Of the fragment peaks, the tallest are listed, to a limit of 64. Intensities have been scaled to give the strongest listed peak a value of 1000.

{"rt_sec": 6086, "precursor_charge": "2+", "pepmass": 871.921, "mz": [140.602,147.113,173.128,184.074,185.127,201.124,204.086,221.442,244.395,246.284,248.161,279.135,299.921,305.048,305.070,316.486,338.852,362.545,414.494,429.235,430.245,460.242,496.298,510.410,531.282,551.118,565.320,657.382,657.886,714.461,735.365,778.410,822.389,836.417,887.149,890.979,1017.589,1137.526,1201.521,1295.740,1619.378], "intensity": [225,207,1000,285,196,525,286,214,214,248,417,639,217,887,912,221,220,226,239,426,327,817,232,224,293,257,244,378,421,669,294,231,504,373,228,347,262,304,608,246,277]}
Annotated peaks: 147.113 -> y1 +K, 248.161 -> y2 +T, 460.242 -> y4 +PD, 531.282 -> y5 +A, 735.365 -> y7 +GF, 836.417 -> y8 +T, 1201.521 -> y11 +SM[Oxidation]M, 201.124 -> b2 +SI, 429.235 -> b4 +LD, 1137.526 -> y11-CH4SO, 173.128 -> a2
Candidate sequences:
1. SILDISM[Oxidation]MTGFAPDTK (about even, 55%)
2. SILDISMM[Oxidation]TGFAPDTK (about even, 45%)
Too few site-determining ions to place the modification firmly.
Source protein: Complement C3 (C3, P01027) | Residues: 1401-1416 | Neutral mass: 1741.827 Da

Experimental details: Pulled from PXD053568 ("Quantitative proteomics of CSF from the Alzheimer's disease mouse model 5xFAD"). Species sampled: Mus musculus. The sample: material: cerebrospinal fluid. Proteolysis was carried out with trypsin. The mass spectrometer used was Q Exactive HF, with HCD as the fragmentation method.